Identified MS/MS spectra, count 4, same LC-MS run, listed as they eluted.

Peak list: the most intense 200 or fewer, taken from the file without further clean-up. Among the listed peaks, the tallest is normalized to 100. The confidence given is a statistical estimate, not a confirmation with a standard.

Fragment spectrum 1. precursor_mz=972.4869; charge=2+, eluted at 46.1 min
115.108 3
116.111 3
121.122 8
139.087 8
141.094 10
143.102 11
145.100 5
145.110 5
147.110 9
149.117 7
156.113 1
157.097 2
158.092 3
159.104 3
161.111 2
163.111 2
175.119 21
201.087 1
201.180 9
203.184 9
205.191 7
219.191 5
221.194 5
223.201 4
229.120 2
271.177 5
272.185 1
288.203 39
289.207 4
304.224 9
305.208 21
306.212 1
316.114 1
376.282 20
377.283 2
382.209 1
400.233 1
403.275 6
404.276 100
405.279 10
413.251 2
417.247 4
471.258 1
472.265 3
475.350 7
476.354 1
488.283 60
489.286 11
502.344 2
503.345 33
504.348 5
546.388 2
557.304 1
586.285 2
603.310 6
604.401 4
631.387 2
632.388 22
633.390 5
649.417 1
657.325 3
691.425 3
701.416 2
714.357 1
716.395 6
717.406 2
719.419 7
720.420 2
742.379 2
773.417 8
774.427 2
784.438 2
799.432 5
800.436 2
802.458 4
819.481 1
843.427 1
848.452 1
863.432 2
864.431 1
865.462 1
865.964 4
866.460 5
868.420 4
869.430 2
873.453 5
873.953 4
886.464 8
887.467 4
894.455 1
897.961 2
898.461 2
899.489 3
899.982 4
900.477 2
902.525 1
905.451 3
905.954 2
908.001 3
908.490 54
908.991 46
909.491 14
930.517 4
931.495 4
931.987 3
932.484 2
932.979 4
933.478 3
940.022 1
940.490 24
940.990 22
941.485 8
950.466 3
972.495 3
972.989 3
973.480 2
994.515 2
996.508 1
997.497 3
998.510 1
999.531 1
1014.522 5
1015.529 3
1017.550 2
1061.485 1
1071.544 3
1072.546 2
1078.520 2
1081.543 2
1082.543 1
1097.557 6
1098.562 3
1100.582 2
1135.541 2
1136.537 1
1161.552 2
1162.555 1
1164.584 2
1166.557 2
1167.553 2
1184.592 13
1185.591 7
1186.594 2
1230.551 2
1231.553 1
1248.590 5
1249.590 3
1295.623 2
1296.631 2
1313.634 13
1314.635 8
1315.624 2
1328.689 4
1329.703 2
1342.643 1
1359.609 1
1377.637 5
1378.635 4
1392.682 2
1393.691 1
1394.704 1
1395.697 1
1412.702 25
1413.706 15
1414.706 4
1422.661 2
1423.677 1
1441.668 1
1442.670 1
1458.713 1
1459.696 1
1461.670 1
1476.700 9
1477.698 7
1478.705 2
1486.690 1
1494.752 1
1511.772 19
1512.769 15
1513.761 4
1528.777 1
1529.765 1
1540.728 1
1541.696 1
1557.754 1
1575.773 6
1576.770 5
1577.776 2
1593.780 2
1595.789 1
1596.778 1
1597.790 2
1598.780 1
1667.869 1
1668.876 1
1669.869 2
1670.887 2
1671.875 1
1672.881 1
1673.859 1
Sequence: [iTRAQ8plex]-VVESM[Oxidation]QSM[Oxidation]LDAEIR
Probability: 0.99
Ion assignments: 115.108 is reporter, 116.111 is reporter, 121.122 is reporter, 158.092 is y1-NH3, 175.119 is y1, 201.087 is internal AE, 229.120 is internal VE, 271.177 is y2-NH3, 288.203 is y2, 289.207 is y2 iso1, 316.114 is internal DAE, 376.282 is a1, 377.283 is a1 iso1, 404.276 is b1, 405.279 is b1 iso1, 417.247 is y3, 471.258 is y4-NH3, 475.350 is a2, 476.354 is a2 iso1, 488.283 is y4, 489.286 is y4 iso1, 503.345 is b2, 504.348 is b2 iso1, 586.285 is y5-NH3, 603.310 is y5, 604.401 is a3, 632.388 is b3, 633.390 is b3 iso1, 691.425 is a4, 701.416 is b4-H2O, 716.395 is y6, 719.419 is b4, 720.420 is b4 iso1, 799.432 is y7-CH4SO, 800.436 is y7-CH4SO iso1, 802.458 is b5-CH4SO, 848.452 is b5-H2O, 863.432 is y7, 864.431 is y7 iso1, 866.460 is b5, 886.464 is y8-CH4SO, 887.467 is y8-CH4SO iso1, 930.517 is b6-CH4SO, 940.490 is precursor-CH4SO^2, 940.990 is precursor-CH4SO^2 iso1, 941.485 is precursor-CH4SO^2 iso2, 950.466 is y8, 972.495 is precursor^2, 972.989 is precursor^2 iso1, 994.515 is b6, 1014.522 is y9-CH4SO, 1015.529 is y9-CH4SO iso1, 1017.550 is b7-CH4SO, 1061.485 is y9-NH3, 1078.520 is y9, 1081.543 is b7, 1082.543 is b7 iso1, 1161.552 is y10-CH4SO, 1162.555 is y10-CH4SO iso1, 1164.584 is b8-CH4SO, 1248.590 is y11-CH4SO, 1249.590 is y11-CH4SO iso1, 1377.637 is y12-CH4SO, 1378.635 is y12-CH4SO iso1, 1476.700 is y13-CH4SO, 1477.698 is y13-CH4SO iso1, 1478.705 is y13-CH4SO iso2

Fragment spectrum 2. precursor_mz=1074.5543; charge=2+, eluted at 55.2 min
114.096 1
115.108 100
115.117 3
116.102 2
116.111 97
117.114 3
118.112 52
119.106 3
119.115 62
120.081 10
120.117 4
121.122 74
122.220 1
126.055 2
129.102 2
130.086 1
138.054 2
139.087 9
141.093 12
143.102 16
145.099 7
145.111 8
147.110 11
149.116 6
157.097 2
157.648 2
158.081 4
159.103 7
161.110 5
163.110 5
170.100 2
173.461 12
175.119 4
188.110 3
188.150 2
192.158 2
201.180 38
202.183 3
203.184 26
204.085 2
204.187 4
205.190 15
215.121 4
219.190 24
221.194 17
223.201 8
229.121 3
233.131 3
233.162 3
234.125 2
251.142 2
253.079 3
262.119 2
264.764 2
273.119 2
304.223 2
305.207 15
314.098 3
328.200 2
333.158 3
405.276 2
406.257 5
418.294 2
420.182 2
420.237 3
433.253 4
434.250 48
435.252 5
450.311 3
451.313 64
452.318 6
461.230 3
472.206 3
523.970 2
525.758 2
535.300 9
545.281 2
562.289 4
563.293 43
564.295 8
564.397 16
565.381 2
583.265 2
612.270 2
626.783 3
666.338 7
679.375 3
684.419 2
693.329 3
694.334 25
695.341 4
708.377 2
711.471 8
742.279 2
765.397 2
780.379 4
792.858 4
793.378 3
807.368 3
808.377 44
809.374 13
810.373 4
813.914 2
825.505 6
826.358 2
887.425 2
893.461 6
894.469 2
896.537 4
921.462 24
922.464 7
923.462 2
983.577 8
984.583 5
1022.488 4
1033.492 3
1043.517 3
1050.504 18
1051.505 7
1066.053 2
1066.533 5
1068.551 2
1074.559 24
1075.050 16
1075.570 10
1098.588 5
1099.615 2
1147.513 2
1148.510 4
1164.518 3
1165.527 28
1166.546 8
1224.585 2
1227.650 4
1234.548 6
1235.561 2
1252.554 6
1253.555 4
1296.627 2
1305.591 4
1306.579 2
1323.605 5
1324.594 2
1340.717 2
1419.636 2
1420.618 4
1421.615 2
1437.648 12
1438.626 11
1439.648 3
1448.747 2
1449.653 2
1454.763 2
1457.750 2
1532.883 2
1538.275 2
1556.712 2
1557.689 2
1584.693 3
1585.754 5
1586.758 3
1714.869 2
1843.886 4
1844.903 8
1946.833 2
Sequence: [iTRAQ8plex]-EEMNLEDSANFIK[iTRAQ8plex]
Probability: 0.99
Ion assignments: 115.108 is reporter, 115.117 is reporter, 116.102 is reporter, 116.111 is reporter, 117.114 is reporter, 118.112 is reporter, 119.106 is reporter, 119.115 is reporter, 120.117 is reporter, 121.122 is reporter, 262.119 is internal NF, 273.119 is internal SAN, 406.257 is a1, 420.182 is internal SANF, 434.250 is b1, 435.252 is b1 iso1, 451.313 is y1, 452.318 is y1 iso1, 535.300 is a2, 545.281 is b2-H2O, 563.293 is b2, 564.295 is b2 iso1, 564.397 is y2, 666.338 is a3, 694.334 is b3, 695.341 is b3 iso1, 711.471 is y3, 780.379 is a4, 808.377 is b4, 809.374 is b4 iso1, 810.373 is b4 iso2, 825.505 is y4, 893.461 is a5, 894.469 is a5 iso1, 896.537 is y5, 921.462 is b5, 922.464 is b5 iso1, 923.462 is b5 iso2, 983.577 is y6, 984.583 is y6 iso1, 1033.492 is b6-NH3, 1050.504 is b6, 1051.505 is b6 iso1, 1066.053 is precursor-NH3^2, 1098.588 is y7, 1147.513 is b7-H2O, 1148.510 is b7-NH3, 1165.527 is b7, 1227.650 is y8, 1234.548 is b8-H2O, 1235.561 is b8-H2O iso1, 1252.554 is b8, 1253.555 is b8 iso1, 1305.591 is b9-H2O, 1306.579 is b9-NH3, 1323.605 is b9, 1340.717 is y9, 1419.636 is b10-H2O, 1420.618 is b10-NH3, 1421.615 is b10-NH3 iso1, 1437.648 is b10, 1454.763 is y10, 1556.712 is a11, 1584.693 is b11, 1714.869 is y12

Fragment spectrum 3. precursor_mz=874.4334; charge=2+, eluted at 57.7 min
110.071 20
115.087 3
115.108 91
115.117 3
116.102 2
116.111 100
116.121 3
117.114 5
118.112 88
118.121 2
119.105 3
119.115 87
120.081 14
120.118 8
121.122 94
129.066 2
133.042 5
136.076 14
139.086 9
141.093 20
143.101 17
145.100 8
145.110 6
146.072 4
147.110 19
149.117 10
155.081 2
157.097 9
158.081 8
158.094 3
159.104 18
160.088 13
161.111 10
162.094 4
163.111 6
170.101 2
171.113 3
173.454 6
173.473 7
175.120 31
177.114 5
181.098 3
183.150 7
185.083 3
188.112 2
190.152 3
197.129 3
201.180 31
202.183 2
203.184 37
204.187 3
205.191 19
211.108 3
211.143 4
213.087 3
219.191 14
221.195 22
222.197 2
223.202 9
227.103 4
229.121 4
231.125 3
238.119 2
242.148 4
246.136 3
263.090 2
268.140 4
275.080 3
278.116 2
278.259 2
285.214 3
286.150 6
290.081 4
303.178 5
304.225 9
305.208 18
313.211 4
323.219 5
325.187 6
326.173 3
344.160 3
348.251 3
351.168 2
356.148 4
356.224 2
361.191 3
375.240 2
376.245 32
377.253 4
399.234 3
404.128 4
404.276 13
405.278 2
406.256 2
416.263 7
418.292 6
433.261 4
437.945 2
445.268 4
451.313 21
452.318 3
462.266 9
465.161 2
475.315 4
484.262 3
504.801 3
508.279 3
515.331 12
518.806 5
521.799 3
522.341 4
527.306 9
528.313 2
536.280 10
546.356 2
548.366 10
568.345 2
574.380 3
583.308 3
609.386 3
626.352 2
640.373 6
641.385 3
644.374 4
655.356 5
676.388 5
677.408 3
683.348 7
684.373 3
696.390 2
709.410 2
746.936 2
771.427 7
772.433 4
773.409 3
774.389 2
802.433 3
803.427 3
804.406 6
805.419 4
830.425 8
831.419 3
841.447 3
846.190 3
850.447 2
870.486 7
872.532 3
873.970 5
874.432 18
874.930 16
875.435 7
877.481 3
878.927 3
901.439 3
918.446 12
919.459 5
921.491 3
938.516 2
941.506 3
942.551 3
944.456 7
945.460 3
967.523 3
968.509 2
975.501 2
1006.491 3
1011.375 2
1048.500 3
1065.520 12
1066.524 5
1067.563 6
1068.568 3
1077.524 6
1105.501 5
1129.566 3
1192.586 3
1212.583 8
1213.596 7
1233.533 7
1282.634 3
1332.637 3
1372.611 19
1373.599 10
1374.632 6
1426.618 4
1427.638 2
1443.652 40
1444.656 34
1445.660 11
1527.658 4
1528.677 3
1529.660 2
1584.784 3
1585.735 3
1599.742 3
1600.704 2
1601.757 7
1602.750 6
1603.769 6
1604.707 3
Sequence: [iTRAQ8plex]-AC[Carbamidomethyl]FFNC[Carbamidomethyl]EVLQR
Probability: 0.99
Ion assignments: 115.108 is reporter, 115.117 is reporter, 116.102 is reporter, 116.111 is reporter, 116.121 is reporter, 117.114 is reporter, 118.112 is reporter, 118.121 is reporter, 119.105 is reporter, 119.115 is reporter, 120.118 is reporter, 121.122 is reporter, 133.042 is imm. C(cam), 158.094 is y1-NH3, 175.120 is y1, 286.150 is y2-NH3, 303.178 is y2, 348.251 is a1, 376.245 is b1, 399.234 is y3-NH3, 416.263 is y3, 508.279 is a2, 515.331 is y4, 536.280 is b2, 644.374 is y5, 655.356 is a3, 683.348 is b3, 804.406 is y6, 830.425 is b4, 874.432 is precursor^2, 874.930 is precursor^2 iso1, 875.435 is precursor^2 iso2, 918.446 is y7, 944.456 is b5, 945.460 is b5 iso1, 1048.500 is y8-NH3, 1065.520 is y8, 1066.524 is y8 iso1, 1212.583 is y9, 1213.596 is y9 iso1, 1233.533 is b7, 1372.611 is y10

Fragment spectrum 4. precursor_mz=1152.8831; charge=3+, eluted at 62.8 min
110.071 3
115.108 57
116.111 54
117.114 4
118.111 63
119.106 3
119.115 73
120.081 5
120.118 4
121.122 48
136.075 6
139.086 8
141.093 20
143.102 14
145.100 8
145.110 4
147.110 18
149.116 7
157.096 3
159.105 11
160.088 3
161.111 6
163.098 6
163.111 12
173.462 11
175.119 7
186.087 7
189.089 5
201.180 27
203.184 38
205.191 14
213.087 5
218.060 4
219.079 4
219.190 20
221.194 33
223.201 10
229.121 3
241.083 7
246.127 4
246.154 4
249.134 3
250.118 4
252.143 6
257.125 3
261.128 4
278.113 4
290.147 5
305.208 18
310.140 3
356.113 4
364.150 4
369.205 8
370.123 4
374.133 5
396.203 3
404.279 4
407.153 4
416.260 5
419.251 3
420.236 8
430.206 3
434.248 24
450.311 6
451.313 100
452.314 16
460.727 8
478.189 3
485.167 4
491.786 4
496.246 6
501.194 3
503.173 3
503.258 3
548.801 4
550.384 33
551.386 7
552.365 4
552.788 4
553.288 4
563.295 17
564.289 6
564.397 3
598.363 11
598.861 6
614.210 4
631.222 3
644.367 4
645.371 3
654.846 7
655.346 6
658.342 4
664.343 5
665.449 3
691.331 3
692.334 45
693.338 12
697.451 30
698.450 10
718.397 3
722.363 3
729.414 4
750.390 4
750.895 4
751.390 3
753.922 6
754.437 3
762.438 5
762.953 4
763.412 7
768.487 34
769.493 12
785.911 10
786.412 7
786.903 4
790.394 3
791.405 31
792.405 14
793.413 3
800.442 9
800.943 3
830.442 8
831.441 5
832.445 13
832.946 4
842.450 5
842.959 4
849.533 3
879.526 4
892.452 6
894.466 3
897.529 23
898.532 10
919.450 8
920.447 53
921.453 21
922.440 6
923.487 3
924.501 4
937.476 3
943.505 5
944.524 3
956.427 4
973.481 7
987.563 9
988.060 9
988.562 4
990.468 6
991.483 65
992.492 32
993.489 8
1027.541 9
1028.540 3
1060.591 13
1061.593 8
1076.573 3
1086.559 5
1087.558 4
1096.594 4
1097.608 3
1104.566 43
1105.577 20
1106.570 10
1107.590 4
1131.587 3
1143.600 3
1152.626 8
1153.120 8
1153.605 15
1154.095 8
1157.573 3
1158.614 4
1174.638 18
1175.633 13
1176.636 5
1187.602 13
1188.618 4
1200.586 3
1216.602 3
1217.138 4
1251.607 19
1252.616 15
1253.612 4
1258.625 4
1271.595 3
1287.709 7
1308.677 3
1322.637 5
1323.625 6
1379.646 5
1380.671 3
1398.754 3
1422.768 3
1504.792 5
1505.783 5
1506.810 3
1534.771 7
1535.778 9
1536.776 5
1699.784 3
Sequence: [iTRAQ8plex]-EEEVEALM[Oxidation]AGQEDSNGC[Carbamidomethyl]INYEAFVK[iTRAQ8plex]
Probability: 0.99
Ion assignments: 115.108 is reporter, 116.111 is reporter, 117.114 is reporter, 118.111 is reporter, 119.106 is reporter, 119.115 is reporter, 120.118 is reporter, 121.122 is reporter, 136.075 is imm. Y, 186.087 is internal GQ, 218.060 is internal GC[Carbamidomethyl], 219.079 is internal M[Oxidation]A, 250.118 is internal NY-CO, 257.125 is internal AGQ, 278.113 is internal NY, 364.150 is internal YEA, 407.153 is internal NYE, 434.248 is b1, 451.313 is y1, 452.314 is y1 iso1, 478.189 is internal NYEA, 550.384 is y2, 551.386 is y2 iso1, 563.295 is b2, 644.367 is y8^2, 664.343 is a3, 692.334 is b3, 693.338 is b3 iso1, 697.451 is y3, 698.450 is y3 iso1, 763.412 is a4, 768.487 is y4, 769.493 is y4 iso1, 791.405 is b4, 792.405 is b4 iso1, 793.413 is b4 iso2, 879.526 is y5-H2O, 892.452 is a5, 897.529 is y5, 898.532 is y5 iso1, 920.447 is b5, 921.453 is b5 iso1, 922.440 is y22^3, 973.481 is b6-H2O, 991.483 is b6, 992.492 is b6 iso1, 993.489 is b6 iso2, 1060.591 is y6, 1061.593 is y6 iso1, 1076.573 is a7, 1086.559 is b7-H2O, 1087.558 is b7-H2O iso1, 1104.566 is b7, 1105.577 is b7 iso1, 1174.638 is y7, 1175.633 is y7 iso1, 1176.636 is y7 iso2, 1187.602 is b8-CH4SO, 1251.607 is b8, 1252.616 is b8 iso1, 1253.612 is b8 iso2, 1287.709 is y8, 1322.637 is b9, 1379.646 is b10

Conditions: This sample is of Sus scrofa domesticus origin. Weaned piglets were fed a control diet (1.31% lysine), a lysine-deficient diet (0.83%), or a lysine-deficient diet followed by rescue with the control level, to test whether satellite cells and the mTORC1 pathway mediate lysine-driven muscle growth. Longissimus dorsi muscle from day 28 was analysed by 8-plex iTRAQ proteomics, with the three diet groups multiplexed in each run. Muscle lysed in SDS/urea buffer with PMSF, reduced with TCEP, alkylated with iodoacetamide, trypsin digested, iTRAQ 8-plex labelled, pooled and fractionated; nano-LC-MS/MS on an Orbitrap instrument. Experimental condition: run type: fraction series; strain: Duroc x Landrace x Large White crossbred; material: longissimus dorsi skeletal muscle; multiplexed diets: control (1.31% lysine), lysine deficiency (0.83% lysine), lysine rescue, pooled reference; fraction: 8. Enzymatic digestion was performed using trypsin. MS instrument: Orbitrap Fusion | fragmentation: HCD.